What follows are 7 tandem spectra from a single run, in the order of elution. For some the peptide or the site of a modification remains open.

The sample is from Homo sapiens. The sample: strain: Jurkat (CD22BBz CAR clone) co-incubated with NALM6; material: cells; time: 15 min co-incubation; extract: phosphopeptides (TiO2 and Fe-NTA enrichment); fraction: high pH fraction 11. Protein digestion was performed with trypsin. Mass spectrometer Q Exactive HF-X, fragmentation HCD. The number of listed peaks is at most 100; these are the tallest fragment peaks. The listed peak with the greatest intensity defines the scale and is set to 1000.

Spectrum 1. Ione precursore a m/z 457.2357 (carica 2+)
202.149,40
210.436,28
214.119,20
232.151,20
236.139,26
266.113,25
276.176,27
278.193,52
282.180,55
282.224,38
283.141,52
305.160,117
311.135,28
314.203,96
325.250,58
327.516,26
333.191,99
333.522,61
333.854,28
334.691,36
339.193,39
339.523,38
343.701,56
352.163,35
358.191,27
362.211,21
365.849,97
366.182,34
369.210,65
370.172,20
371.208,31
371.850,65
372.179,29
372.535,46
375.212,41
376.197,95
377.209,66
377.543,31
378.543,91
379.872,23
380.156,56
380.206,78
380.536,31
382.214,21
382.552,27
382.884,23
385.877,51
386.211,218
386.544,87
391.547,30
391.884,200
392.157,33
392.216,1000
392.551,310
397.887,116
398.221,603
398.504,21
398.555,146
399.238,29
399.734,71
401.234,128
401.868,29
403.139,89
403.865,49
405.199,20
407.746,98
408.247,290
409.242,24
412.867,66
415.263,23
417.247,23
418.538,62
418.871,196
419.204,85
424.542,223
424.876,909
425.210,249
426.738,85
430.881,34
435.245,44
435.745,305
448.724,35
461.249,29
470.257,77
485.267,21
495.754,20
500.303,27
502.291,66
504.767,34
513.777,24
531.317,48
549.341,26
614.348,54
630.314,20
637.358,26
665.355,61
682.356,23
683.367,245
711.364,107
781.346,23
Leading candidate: K[Label:2H(4)]S[Phospho]NVSYK[Label:2H(4)] [90%]
Theoretical neutral mass: 912.4558 Da; Share of listed intensity explained: 12%; Backbone bonds with an ion: 5 of 6
Peak labels:
b2-H3PO4: 202.149
y2: 314.203
y3: 401.234
p-H3PO4++: 408.247
b4-H3PO4: 415.263
p-NH3++: 448.724
y4: 500.303
b5-H3PO4: 502.291
y5: 614.348
b6-H3PO4: 665.355
y6-H3PO4: 683.367
y6: 781.346

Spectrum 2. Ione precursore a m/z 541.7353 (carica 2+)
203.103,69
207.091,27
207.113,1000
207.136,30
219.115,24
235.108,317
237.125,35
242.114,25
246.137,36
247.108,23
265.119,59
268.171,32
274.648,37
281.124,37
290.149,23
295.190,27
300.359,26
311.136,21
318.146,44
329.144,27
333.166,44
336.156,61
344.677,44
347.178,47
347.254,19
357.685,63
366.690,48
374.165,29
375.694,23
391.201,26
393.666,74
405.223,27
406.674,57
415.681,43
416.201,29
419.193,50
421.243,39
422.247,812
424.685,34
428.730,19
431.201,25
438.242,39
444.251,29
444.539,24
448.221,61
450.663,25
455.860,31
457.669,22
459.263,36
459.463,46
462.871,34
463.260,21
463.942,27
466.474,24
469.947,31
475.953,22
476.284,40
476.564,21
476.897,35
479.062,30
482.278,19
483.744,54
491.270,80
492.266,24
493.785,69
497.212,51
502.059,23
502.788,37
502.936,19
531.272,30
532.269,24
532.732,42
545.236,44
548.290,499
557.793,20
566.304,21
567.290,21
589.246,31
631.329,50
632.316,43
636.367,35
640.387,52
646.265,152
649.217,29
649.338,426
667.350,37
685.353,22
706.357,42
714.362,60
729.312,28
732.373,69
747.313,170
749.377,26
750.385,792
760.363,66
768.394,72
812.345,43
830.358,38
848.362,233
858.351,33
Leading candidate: AYTTGS[Phospho]PGSR[Label:13C(6)] [99%]
Theoretical neutral mass: 1081.4537 Da; Share of listed intensity explained: 68%; Backbone bonds with an ion: 6 of 9
Peak labels:
int. TT: 203.103
a2: 207.113
b2: 235.108
int. YT-CO: 237.125
int. PGS: 242.114
y5-H3PO4++: 246.137
int. YT-H2O: 247.108
int. YT: 265.119
y2: 268.171
y6-H3PO4++: 274.648
b3-H2O: 318.146
b3: 336.156
y7++: 374.165
y8-H3PO4++: 375.694
y4-NH3: 405.223
y8-H2O++: 415.681
b4-H2O: 419.193
y4: 422.247
y8++: 424.685
y5-H3PO4: 491.270
y9-H2O++: 497.212
p-H2O++: 532.732
y6-H3PO4: 548.290
y5: 589.246
y6: 646.265
y7-H3PO4: 649.338
y7: 747.313
y8-H3PO4: 750.385
y8-H2O: 830.358
y8: 848.362

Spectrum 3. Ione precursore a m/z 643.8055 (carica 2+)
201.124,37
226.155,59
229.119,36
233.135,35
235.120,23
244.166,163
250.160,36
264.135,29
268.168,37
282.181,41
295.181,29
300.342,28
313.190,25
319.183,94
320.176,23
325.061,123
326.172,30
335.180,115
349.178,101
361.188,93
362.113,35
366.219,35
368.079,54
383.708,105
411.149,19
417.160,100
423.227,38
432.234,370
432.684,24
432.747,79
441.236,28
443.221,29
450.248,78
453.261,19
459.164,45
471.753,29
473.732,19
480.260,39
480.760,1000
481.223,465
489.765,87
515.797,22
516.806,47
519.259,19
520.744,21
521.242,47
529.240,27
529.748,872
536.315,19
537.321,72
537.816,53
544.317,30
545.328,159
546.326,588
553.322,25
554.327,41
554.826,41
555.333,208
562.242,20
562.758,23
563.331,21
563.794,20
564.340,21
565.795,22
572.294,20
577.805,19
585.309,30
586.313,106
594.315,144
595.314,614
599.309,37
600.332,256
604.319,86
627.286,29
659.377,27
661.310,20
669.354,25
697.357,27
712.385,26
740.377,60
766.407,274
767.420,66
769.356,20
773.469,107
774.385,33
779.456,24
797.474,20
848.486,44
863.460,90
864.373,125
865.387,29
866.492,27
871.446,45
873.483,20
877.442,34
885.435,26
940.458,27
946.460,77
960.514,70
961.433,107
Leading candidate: LDPPPS[Phospho]PHANR[Label:13C(6)] [99%]
Theoretical neutral mass: 1285.5912 Da; Share of listed intensity explained: 47%; Backbone bonds with an ion: 6 of 10
Peak labels:
a2: 201.124
b2: 229.119
int. PH: 235.120
y2: 295.181
b3: 326.172
y6-H3PO4++: 335.180
int. PPS[Phospho]: 362.113
y3: 366.219
y7-H3PO4++: 383.708
b4: 423.227
y8-H3PO4++: 432.234
int. PPPS[Phospho]: 459.164
y9-H3PO4++: 480.760
y8++: 481.223
y9-H2O++: 520.744
y9-NH3++: 521.242
y9++: 529.748
y5: 600.332
y6-H3PO4: 669.354
y7-H3PO4: 766.407
y8-H3PO4: 863.460
y7: 864.373
y9-H3PO4: 960.514
y8: 961.433

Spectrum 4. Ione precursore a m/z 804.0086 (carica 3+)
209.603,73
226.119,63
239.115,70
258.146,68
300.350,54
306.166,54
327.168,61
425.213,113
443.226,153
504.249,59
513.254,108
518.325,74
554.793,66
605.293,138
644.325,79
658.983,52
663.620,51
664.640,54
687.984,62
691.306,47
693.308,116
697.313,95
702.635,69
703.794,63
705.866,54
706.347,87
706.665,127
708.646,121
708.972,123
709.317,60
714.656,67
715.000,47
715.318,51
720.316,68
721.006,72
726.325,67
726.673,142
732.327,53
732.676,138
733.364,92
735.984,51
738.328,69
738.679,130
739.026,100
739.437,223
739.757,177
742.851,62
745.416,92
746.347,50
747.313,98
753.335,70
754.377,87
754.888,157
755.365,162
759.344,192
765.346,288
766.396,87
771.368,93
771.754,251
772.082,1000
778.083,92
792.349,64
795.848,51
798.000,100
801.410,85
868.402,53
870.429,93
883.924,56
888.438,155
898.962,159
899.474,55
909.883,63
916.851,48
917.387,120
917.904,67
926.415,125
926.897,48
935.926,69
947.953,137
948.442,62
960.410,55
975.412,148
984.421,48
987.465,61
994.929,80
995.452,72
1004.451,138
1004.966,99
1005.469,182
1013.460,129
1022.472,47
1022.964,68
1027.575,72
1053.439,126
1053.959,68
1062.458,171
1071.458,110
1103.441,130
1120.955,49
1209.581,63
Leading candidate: AVSSSSER[Label:13C(6)]GS[Phospho]S[Phospho]PSHSATSVHTSV [45%] / AVSSS[Phospho]S[Phospho]ER[Label:13C(6)]GSSPSHSATSVHTSV [5%] / AVSS[Phospho]S[Phospho]SER[Label:13C(6)]GSSPSHSATSVHTSV [5%] / AVSS[Phospho]SS[Phospho]ER[Label:13C(6)]GSSPSHSATSVHTSV [5%] / anything else [40%]
Peak labels (top candidate):
b3: 258.146
y3: 306.166
b4-H2O: 327.168
y4-H2O: 425.213
y4: 443.226
y10-H2O++: 504.249
y10++: 513.254
y12++: 605.293
p-H2O+++: 798.000
y8: 801.410
y9-H2O: 870.429
y9: 888.438
y19-H3PO4++: 984.421
y21-H3PO4++: 1071.458
b21++: 1103.441
y12: 1209.581

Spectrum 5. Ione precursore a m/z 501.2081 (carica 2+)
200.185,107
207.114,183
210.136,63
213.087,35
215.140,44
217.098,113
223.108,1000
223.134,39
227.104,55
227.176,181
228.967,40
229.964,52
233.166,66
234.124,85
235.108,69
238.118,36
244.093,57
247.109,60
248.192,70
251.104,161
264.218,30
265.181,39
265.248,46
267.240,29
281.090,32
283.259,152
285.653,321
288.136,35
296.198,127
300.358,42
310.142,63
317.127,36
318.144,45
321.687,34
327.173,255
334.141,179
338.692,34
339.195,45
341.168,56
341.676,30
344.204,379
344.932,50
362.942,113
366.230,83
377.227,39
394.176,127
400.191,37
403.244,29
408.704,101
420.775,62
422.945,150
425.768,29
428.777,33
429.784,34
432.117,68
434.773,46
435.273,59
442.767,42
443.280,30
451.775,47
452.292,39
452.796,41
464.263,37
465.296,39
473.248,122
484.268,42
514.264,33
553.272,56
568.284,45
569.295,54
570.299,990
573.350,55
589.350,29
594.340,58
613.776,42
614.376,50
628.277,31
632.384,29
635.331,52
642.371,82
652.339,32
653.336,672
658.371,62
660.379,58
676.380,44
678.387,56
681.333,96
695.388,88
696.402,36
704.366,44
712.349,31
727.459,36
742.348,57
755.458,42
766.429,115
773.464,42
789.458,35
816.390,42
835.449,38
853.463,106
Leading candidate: SYT[Phospho]PEYR[Label:13C(6)] [99%]
Theoretical neutral mass: 1000.3999 Da; Share of listed intensity explained: 44%; Backbone bonds with an ion: 4 of 6
Peak labels:
a2: 223.108
int. PE: 227.104
b2: 251.104
y4++: 285.653
b3-H3PO4: 334.141
y2: 344.204
y6-H3PO4++: 408.704
b3: 432.117
y3: 473.248
y4-NH3: 553.272
y4: 570.299
y5-H3PO4: 653.336

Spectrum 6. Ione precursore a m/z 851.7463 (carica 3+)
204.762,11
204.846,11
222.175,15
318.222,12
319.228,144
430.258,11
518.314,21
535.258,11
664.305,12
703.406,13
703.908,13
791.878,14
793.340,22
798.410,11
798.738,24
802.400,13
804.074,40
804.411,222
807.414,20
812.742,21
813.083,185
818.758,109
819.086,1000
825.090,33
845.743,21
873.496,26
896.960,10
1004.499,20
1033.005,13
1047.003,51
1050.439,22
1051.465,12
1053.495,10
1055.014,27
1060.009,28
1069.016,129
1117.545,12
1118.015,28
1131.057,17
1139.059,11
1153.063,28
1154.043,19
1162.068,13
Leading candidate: R[Label:13C(6)]NEEEES[Phospho]TSQIER[Label:13C(6)]PLSQEPAK[Label:2H(4)] [45%] / R[Label:13C(6)]NEEEESTS[Phospho]QIER[Label:13C(6)]PLSQEPAK[Label:2H(4)] [40%] / R[Label:13C(6)]NEEEEST[Phospho]SQIER[Label:13C(6)]PLSQEPAK[Label:2H(4)] [15%]
Peak labels (top candidate):
y2: 222.175
y3: 319.228
y4-H2O: 430.258
y9++: 518.314
b4: 535.258
b5: 664.305
y12++: 703.406
y12++ 13C: 703.908
b13-H3PO4++: 791.878
b6: 793.340
p-H3PO4+++: 819.086
p-H2O+++: 845.743
y8: 873.496
b15-H3PO4++: 896.960
b17-H3PO4++: 1004.499
b9-H3PO4: 1050.439
b17++: 1053.495
b18-H3PO4++: 1069.016
b19-H3PO4++: 1117.545
b18++: 1118.015
b20-H3PO4++: 1153.063

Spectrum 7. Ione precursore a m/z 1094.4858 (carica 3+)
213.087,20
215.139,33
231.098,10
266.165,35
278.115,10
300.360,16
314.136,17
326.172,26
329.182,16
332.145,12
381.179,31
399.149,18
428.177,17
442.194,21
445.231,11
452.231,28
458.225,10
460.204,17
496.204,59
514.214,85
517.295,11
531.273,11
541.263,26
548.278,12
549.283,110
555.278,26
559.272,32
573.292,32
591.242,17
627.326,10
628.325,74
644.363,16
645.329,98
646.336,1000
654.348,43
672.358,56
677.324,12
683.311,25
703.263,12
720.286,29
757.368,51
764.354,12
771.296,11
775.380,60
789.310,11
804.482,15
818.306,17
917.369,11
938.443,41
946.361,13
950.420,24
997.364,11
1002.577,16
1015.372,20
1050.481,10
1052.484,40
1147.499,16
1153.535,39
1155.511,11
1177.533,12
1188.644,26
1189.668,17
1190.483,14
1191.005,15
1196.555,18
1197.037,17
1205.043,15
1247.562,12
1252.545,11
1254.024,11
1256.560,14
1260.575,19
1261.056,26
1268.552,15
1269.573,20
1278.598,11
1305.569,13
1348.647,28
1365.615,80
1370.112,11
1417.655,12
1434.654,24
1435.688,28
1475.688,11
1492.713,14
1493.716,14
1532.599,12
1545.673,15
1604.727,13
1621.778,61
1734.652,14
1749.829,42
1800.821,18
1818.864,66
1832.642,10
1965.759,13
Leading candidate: ITETGAVK[Label:2H(4)]PTGEC[Carbamidomethyl]SGEQS[Phospho]PDTNYEPPGEDK[Label:2H(4)] [99%]
Theoretical neutral mass: 3280.4206 Da; Share of listed intensity explained: 73%; Backbone bonds with an ion: 20 of 29
Peak labels:
int. PD: 213.087
b2: 215.139
int. TE: 231.098
y2: 266.165
int. NY: 278.115
int. PDT: 314.136
b3-H2O: 326.172
int. TGAV: 329.182
int. TET: 332.145
int. EPPG: 381.179
int. PDTN: 428.177
b4: 445.231
y4: 452.231
int. PPGED: 496.204
y5-H2O: 531.273
y5: 549.283
b6-H2O: 555.278
b6: 573.292
int. PDTNY: 591.242
y6-H2O: 628.325
a7: 644.363
y6: 646.336
b7-H2O: 654.348
b7: 672.358
y12++: 683.311
int. PDTNYE: 720.286
y7-H2O: 757.368
y7: 775.380
b8: 804.482
y8: 938.443
b10: 1002.577
y9: 1052.484
y10: 1153.535
b12: 1188.644
b23-H3PO4++: 1205.043
b23++: 1254.024
y23-H3PO4++: 1256.560
y11: 1268.552
b24-H3PO4++: 1269.573
y12: 1365.615
y26-H3PO4++: 1370.112
b15-NH3: 1475.688
b15: 1492.713
b15 13C: 1493.716
y13: 1532.599
b16: 1621.778
b17: 1749.829
b18-H3PO4: 1818.864